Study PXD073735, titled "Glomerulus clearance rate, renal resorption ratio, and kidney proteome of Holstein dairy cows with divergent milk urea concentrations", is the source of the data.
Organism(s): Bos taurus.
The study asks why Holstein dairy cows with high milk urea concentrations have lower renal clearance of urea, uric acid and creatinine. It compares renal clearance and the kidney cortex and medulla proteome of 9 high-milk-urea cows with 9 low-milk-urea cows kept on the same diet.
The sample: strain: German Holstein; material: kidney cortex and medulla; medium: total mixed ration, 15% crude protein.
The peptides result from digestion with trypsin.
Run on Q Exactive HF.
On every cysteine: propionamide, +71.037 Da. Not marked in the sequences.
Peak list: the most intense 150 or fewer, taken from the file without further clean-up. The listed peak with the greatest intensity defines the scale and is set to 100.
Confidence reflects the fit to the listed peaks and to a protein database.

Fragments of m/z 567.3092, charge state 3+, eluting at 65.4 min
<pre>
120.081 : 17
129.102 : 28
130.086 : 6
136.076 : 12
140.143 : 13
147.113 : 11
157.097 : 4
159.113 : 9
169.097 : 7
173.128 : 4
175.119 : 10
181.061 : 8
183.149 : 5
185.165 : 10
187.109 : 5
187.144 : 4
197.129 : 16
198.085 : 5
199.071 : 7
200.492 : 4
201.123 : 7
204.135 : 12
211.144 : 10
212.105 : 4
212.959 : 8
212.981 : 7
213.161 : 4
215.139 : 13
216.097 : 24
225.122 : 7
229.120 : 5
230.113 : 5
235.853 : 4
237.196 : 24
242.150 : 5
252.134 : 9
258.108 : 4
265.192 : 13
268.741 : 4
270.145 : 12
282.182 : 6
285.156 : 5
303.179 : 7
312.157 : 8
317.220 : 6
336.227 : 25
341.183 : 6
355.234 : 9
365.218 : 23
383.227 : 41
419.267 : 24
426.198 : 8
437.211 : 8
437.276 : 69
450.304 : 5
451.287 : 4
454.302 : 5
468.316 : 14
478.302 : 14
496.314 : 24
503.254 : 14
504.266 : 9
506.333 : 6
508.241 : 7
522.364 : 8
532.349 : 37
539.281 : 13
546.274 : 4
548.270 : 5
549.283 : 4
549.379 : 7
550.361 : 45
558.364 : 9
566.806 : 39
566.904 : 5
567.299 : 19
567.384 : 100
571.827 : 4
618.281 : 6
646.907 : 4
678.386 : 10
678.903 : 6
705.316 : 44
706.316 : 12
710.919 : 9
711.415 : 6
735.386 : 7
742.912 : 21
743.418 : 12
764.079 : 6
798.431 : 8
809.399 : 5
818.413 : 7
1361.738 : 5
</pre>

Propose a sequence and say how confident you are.
SQEGRPM[Oxidation]QVIGALIGK - 99%

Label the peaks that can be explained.
y1 at 147.113 | y2 at 204.135 | y3 at 317.220 | y3²⁺ at 159.113 | y6 at 558.364 | y7²⁺ at 336.227 | y11²⁺ at 571.827 | y13²⁺ at 678.386 | y14²⁺ at 742.912 | b2 at 216.097 | y1-H2O at 129.102 | y1-NH3 at 130.086 | y2-NH3 at 187.109 | y14-CH4SO²⁺ at 710.919 | y15-NH3²⁺ at 798.431 | b2-H2O at 198.085 | b2-NH3 at 199.071 | y14-CH4SO²⁺ 13C at 711.415 | y14²⁺ 13C at 743.418

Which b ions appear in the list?
b2.

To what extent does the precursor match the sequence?
Computed m/z 567.3102, giving -1.7 ppm error.

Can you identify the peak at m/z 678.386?
For m/z 678.386, the assignment is y13²⁺: the last 13 residues (GRPMQVIGALIGK), charge 2+.